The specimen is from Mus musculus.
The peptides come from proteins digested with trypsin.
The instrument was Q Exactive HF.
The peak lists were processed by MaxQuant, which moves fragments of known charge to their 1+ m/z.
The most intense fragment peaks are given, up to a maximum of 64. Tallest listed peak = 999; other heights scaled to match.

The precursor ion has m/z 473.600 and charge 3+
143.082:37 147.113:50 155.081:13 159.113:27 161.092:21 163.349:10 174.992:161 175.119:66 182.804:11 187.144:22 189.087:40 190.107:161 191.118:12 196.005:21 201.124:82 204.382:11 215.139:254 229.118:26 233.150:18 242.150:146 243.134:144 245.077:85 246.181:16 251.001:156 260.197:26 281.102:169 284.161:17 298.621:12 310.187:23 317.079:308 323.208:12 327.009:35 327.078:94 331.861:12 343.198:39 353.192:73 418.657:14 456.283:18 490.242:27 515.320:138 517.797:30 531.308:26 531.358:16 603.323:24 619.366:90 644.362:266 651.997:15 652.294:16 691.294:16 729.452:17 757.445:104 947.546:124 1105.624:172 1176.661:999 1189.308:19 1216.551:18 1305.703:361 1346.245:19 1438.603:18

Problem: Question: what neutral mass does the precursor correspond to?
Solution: Neutral mass = 3 × (m/z − 1.00728) = 1417.778 Da.

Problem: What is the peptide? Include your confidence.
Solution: LEAASLAHRPTPR
Match probability: 0.95

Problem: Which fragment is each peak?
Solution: 143.08 -> AA internal; 175.12 -> y1; 201.12 -> SL internal; 215.14 -> a2; 243.13 -> b2; 343.20 -> AASL internal; 517.80 -> y9²⁺; 947.55 -> y8; 1105.62 -> y10; 1176.66 -> y11; 1305.70 -> y12

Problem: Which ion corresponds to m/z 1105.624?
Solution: The peak at m/z 1105.624 is y10: the last 10 residues (ASLAHRPTPR), charge 1+.